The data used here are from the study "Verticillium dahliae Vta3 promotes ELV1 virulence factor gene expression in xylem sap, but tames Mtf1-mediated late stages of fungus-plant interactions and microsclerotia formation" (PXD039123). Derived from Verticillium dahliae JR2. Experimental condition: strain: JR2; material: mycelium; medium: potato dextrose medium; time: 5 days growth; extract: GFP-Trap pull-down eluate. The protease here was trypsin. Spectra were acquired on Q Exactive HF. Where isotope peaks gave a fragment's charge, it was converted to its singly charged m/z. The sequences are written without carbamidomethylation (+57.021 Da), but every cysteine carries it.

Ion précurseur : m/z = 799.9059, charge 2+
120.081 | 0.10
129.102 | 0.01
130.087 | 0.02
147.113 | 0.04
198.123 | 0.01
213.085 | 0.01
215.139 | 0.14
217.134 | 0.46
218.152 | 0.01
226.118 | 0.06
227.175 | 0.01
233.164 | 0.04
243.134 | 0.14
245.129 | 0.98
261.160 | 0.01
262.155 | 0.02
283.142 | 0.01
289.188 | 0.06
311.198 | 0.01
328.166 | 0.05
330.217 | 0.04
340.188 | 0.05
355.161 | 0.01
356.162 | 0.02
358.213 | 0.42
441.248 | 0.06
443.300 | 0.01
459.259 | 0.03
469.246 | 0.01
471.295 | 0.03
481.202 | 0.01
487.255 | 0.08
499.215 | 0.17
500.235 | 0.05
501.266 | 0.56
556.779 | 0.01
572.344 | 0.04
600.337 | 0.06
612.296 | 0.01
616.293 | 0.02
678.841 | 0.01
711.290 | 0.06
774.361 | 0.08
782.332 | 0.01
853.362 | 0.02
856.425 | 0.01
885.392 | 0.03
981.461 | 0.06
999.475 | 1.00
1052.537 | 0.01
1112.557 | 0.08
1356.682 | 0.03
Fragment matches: F immonium at 120.08, y1-H2O at 129.10, y1-NH3 at 130.09, y1 at 147.11, internal-PQ-CO at 198.12, internal-DP at 213.09, a2 at 215.14, internal-PF-CO at 217.13, y2 at 218.15, internal-PQ at 226.12, internal-FL-CO at 233.16, b2 at 243.13, internal-PF at 245.13, internal-FL at 261.16, internal-PQG at 283.14, y3 at 289.19, b3 at 340.19, internal-PDAA at 355.16, internal-PFL at 358.21, a4 at 459.26, b4-H2O at 469.25, b4 at 487.26, internal-PQGTD at 499.22, y10++ at 500.24, y5 at 501.27, y11++ at 556.78, a5 at 572.34, b5 at 600.34, y6 at 616.29, y13++ at 678.84, y8 at 774.36, y9-NH3 at 885.39, y10-H2O at 981.46, y10 at 999.48, y11 at 1112.56, y13 at 1356.68
Best hit: IEPFLPQGTDPDAAK
Est. probability: 0.99
Modifications: none; Error: -1.0 ppm; Cleavages seen: 10 of 14; Taxon: Verticillium dahliae